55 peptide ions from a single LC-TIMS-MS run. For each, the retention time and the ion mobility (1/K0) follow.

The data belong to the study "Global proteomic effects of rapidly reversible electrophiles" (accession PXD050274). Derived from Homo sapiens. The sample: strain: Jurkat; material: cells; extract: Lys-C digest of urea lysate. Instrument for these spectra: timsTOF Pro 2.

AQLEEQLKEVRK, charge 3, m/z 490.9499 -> 1/K0 0.773, RT 21.3 min
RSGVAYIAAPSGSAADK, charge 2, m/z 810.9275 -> 1/K0 1.041, RT 22.1 min
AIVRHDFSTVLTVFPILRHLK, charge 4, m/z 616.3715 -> 1/K0 0.922, RT 41.8 min
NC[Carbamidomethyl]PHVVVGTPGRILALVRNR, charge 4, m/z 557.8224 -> 1/K0 0.859, RT 32.0 min
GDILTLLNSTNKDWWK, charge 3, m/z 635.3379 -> 1/K0 0.873, RT 45.4 min
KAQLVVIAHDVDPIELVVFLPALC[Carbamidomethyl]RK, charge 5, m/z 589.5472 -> 1/K0 0.920, RT 47.7 min
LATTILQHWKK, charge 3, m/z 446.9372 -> 1/K0 0.747, RT 26.5 min
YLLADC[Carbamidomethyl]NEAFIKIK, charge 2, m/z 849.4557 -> 1/K0 1.122, RT 35.5 min
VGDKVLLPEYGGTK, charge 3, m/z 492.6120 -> 1/K0 0.829, RT 27.2 min
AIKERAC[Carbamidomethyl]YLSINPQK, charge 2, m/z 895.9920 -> 1/K0 1.118, RT 23.1 min
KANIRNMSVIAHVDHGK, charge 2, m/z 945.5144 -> 1/K0 1.115, RT 19.2 min
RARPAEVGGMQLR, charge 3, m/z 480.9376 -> 1/K0 0.837, RT 19.6 min
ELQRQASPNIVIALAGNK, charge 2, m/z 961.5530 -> 1/K0 1.159, RT 33.1 min
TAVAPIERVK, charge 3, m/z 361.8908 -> 1/K0 0.731, RT 20.1 min
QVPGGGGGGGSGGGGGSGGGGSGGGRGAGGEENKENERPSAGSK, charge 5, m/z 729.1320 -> 1/K0 0.782, RT 12.9 min
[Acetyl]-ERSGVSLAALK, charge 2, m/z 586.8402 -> 1/K0 0.927, RT 26.2 min
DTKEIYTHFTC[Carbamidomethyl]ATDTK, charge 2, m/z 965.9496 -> 1/K0 1.132, RT 26.0 min
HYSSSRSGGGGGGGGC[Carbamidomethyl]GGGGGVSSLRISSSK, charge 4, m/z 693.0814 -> 1/K0 0.984, RT 18.0 min
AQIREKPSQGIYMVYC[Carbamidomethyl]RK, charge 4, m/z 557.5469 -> 1/K0 0.873, RT 23.3 min
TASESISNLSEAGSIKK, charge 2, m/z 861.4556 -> 1/K0 1.123, RT 24.5 min
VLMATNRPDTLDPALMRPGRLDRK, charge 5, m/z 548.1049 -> 1/K0 0.906, RT 28.4 min
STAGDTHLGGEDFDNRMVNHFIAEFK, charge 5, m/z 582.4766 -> 1/K0 0.907, RT 38.8 min
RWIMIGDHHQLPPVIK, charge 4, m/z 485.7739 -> 1/K0 0.825, RT 30.6 min
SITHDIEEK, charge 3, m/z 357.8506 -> 1/K0 0.715, RT 17.5 min
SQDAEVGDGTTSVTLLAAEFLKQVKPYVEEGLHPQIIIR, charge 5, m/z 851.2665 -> 1/K0 1.041, RT 55.3 min
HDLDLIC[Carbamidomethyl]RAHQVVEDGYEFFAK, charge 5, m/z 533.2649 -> 1/K0 0.856, RT 44.9 min
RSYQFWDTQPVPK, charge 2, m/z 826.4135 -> 1/K0 1.055, RT 30.0 min
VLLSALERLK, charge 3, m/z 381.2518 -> 1/K0 0.740, RT 33.3 min
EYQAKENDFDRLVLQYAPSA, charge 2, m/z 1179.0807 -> 1/K0 1.242, RT 39.6 min
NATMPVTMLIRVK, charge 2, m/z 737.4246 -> 1/K0 1.060, RT 35.8 min
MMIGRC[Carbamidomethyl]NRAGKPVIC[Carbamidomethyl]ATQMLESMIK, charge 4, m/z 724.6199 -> 1/K0 0.976, RT 38.3 min
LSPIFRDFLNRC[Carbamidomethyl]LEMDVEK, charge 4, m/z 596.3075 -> 1/K0 0.867, RT 42.0 min
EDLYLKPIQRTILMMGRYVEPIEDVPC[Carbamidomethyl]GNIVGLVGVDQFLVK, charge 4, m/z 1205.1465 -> 1/K0 1.043, RT 54.3 min
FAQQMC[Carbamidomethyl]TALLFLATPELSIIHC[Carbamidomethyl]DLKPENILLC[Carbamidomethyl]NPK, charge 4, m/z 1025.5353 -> 1/K0 1.154, RT 54.1 min
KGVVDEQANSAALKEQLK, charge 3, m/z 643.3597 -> 1/K0 0.927, RT 22.8 min
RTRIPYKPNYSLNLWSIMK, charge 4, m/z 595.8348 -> 1/K0 0.898, RT 36.1 min
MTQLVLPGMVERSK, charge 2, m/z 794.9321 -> 1/K0 1.097, RT 33.2 min
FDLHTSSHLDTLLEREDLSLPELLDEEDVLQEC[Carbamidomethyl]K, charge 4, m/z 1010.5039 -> 1/K0 1.167, RT 46.2 min
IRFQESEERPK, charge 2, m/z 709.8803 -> 1/K0 0.971, RT 17.3 min
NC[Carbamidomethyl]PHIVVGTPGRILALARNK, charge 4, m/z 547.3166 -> 1/K0 0.847, RT 30.1 min
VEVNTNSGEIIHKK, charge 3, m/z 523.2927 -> 1/K0 0.822, RT 18.7 min
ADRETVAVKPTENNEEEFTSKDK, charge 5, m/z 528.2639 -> 1/K0 0.836, RT 19.9 min
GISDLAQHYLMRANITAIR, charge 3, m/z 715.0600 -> 1/K0 0.951, RT 39.6 min
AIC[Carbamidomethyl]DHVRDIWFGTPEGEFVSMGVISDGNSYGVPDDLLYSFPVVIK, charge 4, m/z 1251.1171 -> 1/K0 1.036, RT 54.4 min
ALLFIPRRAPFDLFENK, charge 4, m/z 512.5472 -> 1/K0 0.854, RT 42.0 min
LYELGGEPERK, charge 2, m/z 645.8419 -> 1/K0 0.966, RT 22.2 min
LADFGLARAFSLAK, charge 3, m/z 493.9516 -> 1/K0 0.846, RT 40.2 min
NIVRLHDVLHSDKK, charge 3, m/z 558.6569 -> 1/K0 0.842, RT 20.6 min
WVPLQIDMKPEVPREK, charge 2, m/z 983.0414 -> 1/K0 1.186, RT 34.1 min
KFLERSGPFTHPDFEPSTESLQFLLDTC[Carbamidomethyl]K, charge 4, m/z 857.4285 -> 1/K0 1.058, RT 40.7 min
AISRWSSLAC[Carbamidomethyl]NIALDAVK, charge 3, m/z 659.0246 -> 1/K0 0.927, RT 39.1 min
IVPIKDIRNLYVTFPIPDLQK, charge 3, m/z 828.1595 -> 1/K0 1.015, RT 43.6 min
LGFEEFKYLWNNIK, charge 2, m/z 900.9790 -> 1/K0 1.172, RT 45.9 min
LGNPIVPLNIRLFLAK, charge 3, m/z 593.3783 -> 1/K0 0.896, RT 45.9 min
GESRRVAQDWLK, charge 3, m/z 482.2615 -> 1/K0 0.763, RT 22.0 min